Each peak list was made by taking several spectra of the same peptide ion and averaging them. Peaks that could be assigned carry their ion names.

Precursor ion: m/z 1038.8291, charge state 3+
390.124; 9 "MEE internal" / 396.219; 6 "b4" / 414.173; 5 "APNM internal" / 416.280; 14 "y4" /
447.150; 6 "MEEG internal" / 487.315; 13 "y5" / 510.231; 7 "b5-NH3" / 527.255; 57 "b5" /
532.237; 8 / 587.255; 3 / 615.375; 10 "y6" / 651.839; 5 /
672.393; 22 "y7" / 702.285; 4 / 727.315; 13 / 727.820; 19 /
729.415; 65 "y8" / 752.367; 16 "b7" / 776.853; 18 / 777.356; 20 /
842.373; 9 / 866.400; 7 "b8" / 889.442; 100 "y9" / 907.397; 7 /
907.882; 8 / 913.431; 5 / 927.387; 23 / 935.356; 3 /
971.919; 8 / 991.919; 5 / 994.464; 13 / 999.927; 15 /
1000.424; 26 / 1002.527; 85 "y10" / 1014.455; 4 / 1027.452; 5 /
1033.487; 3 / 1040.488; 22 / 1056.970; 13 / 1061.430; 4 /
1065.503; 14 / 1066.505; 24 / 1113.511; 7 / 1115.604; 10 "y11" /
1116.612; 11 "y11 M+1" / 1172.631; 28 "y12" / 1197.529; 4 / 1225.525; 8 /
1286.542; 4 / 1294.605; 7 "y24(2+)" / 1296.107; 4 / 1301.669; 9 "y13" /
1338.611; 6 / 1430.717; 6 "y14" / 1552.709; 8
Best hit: IAPNMPQNQ[+0.9840]AC[+57.0215]LDVMEEGILC[+57.0215]GGQAGVLK
Probability correct: 80%
Other contenders: IAPNMPQN[+0.9840]QAC[+57.0215]LDVMEEGILC[+57.0215]GGQAGVLK (15%)
Too few site-determining ions to place the modification firmly.

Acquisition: Source species: Zea mays. Fragmentation was carried out by CID.